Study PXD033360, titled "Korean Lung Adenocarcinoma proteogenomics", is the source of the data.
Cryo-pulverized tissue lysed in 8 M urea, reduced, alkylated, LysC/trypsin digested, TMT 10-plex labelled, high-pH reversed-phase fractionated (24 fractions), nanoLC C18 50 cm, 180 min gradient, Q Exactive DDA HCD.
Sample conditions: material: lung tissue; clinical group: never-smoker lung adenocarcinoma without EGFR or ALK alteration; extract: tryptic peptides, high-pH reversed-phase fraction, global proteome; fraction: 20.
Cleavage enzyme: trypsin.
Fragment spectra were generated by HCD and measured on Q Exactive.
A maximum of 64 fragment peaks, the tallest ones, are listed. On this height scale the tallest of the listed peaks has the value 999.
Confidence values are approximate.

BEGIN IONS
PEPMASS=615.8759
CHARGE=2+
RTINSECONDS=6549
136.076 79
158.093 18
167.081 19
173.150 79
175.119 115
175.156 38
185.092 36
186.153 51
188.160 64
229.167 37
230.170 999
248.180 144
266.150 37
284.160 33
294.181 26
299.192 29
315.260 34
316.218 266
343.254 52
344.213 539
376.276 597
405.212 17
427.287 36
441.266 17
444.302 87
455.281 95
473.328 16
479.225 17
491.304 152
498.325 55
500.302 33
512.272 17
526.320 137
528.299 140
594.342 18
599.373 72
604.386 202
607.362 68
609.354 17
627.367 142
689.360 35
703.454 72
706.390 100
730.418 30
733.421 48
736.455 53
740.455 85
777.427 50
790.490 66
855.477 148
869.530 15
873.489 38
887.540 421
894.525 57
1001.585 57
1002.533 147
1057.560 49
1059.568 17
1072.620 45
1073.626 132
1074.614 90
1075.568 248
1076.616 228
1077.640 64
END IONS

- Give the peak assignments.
  y1 = 376.276; y2 = 491.304; y3 = 604.386; y4 = 703.454; y5 = 790.490; y6 = 887.540; b1 = 344.213; b2 = 441.266; b3 = 528.299; b4 = 627.367; b5 = 740.455; b6 = 855.477; y6-H2O = 869.530; b4-H2O = 609.354; a1 = 316.218; a3 = 500.302; a4 = 599.373; precursor-NH3++ = 607.362; PS-H2O internal = 167.081; PS internal = 185.092; PSV-H2O internal = 266.150; PSV internal = 284.160; PSVID internal = 512.272; tag ion = 230.170

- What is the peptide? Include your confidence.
  * [TMT6plex]-NPSVIDK[TMT6plex], near certain

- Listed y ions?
  y1, y2, y3, y4, y5 and y6.

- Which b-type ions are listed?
  b1, b2, b3, b4, b5 and b6.